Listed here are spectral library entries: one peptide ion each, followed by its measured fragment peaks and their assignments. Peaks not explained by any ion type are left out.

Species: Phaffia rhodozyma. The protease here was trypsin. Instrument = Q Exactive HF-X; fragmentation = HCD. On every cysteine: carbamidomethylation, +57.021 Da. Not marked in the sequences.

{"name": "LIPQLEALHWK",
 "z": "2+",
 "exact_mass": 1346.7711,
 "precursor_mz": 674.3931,
 "peaks": [[110.072, 3, "imm(H)"], [129.102, 3, "y1-H2O"], [130.086, 2, "y1-NH3"], [147.113, 5, "y1"], [159.092, 6, "imm(W)"], [198.124, 8, "PQ-CO internal"], [199.180, 35, "a2"], [226.118, 40, "PQ internal"], [227.175, 8, "b2"], [316.166, 1, "y2-NH3"], [324.145, 2, "HW internal"], [333.192, 15, "y2"], [339.202, 9, "IPQ internal"], [451.229, 1, "EALH internal"], [468.244, 4, "PQLE internal"], [470.251, 11, "y3"], [503.777, 5, "y8-H2O²⁺"], [504.270, 7, "y8-NH3²⁺"], [512.782, 4, "y8²⁺"], [539.282, 3, "PQLEA internal"], [552.303, 4, "y9-H2O²⁺"], [561.308, 100, "y9²⁺"], [583.335, 4, "y4"], [652.367, 4, "PQLEAL internal"], [654.372, 9, "y5"], [765.402, 1, "y6-H2O"], [783.414, 14, "y6"], [878.483, 1, "y7-H2O"], [896.498, 36, "y7"], [1006.545, 1, "y8-H2O"], [1007.533, 4, "y8-NH3"], [1024.556, 7, "y8"], [1121.609, 28, "y9"]]}
How sure: 99%

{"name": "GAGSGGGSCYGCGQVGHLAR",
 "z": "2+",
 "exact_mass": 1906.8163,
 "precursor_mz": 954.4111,
 "peaks": [[175.119, 58, "y1"], [186.087, 6, "b3"], [246.156, 56, "y2"], [312.130, 16, "b5-H2O"], [330.140, 7, "b5"], [359.240, 42, "y3"], [369.151, 15, "b6-H2O"], [426.173, 16, "b7-H2O"], [496.299, 27, "y4"], [513.206, 6, "b8-H2O"], [553.320, 100, "y5"], [652.389, 46, "y6"], [761.336, 12, "y14²⁺"], [780.442, 7, "y7"], [789.846, 21, "y15²⁺"], [818.359, 15, "y16²⁺"], [837.468, 41, "y8"], [861.873, 22, "y17²⁺"], [890.388, 13, "y18²⁺"], [945.405, 22, "precursor-H2O²⁺"], [997.497, 26, "y9"], [1054.521, 50, "y10"], [1217.582, 28, "y11"], [1377.607, 15, "y12"], [1464.639, 17, "y13"], [1521.671, 15, "y14"], [1549.584, 7, "b17"], [1578.681, 17, "y15"], [1635.704, 6, "y16"], [1662.669, 7, "b18"], [1733.699, 8, "b19"]]}
How sure: 90%

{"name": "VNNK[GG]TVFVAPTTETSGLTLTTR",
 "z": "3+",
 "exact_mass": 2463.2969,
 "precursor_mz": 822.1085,
 "peaks": [[120.081, 64, "imm(F)"], [175.119, 25, "y1"], [214.118, 21, "b2"], [377.213, 25, "y3"], [490.296, 20, "y4"], [591.346, 61, "y5"], [671.348, 21, "b5"], [680.358, 21, "y13-H2O²⁺"], [689.363, 38, "y13²⁺"], [689.865, 49, "y13²⁺ M+1"], [704.427, 23, "y6"], [761.451, 100, "y7"], [770.412, 21, "b6"], [848.481, 87, "y8"], [917.483, 35, "b7"], [949.530, 100, "y9"], [1016.544, 24, "b8"], [1070.565, 19, "b9-NH3"], [1078.570, 44, "y10"], [1087.585, 43, "b9"], [1179.619, 47, "y11"], [1280.667, 38, "y12"], [1359.703, 17, "y13-H2O"], [1377.720, 95, "y13"]]}
How sure: 99%

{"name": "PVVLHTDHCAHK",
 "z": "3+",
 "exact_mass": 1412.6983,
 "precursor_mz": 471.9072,
 "peaks": [[110.072, 72, "imm(H)"], [129.102, 35, "y1-H2O"], [130.086, 20, "y1-NH3"], [147.113, 27, "y1"], [169.133, 100, "a2"], [171.149, 6, "VV-CO internal"], [197.129, 42, "b2"], [199.144, 9, "VV internal"], [251.150, 30, "LH internal"], [266.161, 9, "y2-H2O"], [284.172, 10, "y2"], [296.196, 12, "b3"], [350.219, 11, "VLH internal"], [354.141, 5, "HTD internal"], [355.210, 6, "y3"], [381.710, 6, "b7²⁺"], [409.280, 5, "b4"], [494.214, 24, "y8-H2O²⁺"], [503.219, 34, "y8²⁺"], [515.238, 10, "y4"], [550.756, 10, "y9-H2O²⁺"], [559.762, 11, "y9²⁺"], [600.289, 11, "y10-H2O²⁺"], [609.295, 29, "y10²⁺"], [649.822, 10, "y11-H2O²⁺"], [652.296, 16, "y5"], [658.829, 19, "y11²⁺"], [767.328, 7, "y6"], [850.360, 7, "y7-H2O"], [868.373, 19, "y7"], [1005.426, 7, "y8"]]}
How sure: 99%

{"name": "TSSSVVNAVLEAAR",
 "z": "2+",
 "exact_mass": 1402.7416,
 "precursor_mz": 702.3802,
 "peaks": [[143.082, 4, "AA internal"], [157.061, 3, "SS-H2O internal"], [159.113, 3, "SV-CO internal"], [161.092, 15, "a2"], [171.076, 9, "b2-H2O"], [175.071, 3, "SS internal"], [175.119, 10, "y1"], [187.108, 4, "SV internal"], [189.087, 19, "b2"], [243.134, 3, "LE internal"], [246.156, 5, "y2"], [256.129, 12, "SSV-H2O internal"], [258.108, 12, "b3-H2O"], [274.140, 6, "SSV internal"], [285.155, 4, "VNA internal"], [317.193, 13, "y3"], [345.140, 23, "b4-H2O"], [363.151, 6, "b4"], [373.208, 3, "SSVV internal"], [434.224, 8, "a5"], [444.209, 17, "b5-H2O"], [446.236, 13, "y4"], [462.219, 7, "b5"], [543.275, 3, "b6-H2O"], [559.320, 27, "y5"], [658.388, 29, "y6"], [729.425, 28, "y7"], [746.367, 5, "b8"], [826.441, 4, "y8-NH3"], [843.468, 83, "y8"], [845.437, 4, "b9"], [925.511, 4, "y9-NH3"], [942.536, 100, "y9"], [958.520, 3, "b10"], [1041.605, 17, "y10"], [1128.637, 16, "y11"], [1215.669, 17, "y12"]]}
How sure: 99%